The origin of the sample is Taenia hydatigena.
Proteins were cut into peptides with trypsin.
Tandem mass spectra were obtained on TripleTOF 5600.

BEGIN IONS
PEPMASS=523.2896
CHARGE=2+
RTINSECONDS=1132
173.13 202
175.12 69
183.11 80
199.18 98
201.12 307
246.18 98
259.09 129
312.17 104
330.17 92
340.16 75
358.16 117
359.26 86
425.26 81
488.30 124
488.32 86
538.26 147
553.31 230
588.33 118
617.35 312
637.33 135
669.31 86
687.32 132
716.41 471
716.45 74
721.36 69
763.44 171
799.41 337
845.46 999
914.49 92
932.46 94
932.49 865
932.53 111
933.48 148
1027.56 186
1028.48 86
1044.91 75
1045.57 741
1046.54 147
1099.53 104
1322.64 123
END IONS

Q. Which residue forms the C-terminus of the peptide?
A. That is lysine (K).

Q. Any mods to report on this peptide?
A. No, none.

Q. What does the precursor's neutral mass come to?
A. Subtract 1.00728 from the m/z and multiply the result by 2: 1044.565 Da.

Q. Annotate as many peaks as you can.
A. y2 (246.18), y3 (359.26), y4 (488.32), y5 (617.35), y6 (716.41), y7 (845.46), y8 (932.49), b2 (201.12), b3 (330.17), b6 (687.32), y8-18 (914.49), b2-18 (183.11), b6-18 (669.31), a2 (173.13), precursor (1045.57), internal-EE (259.09)

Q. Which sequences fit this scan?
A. LSEVEELVK, 99%

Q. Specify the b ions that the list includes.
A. b2, b3 and b6.

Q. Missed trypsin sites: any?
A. None.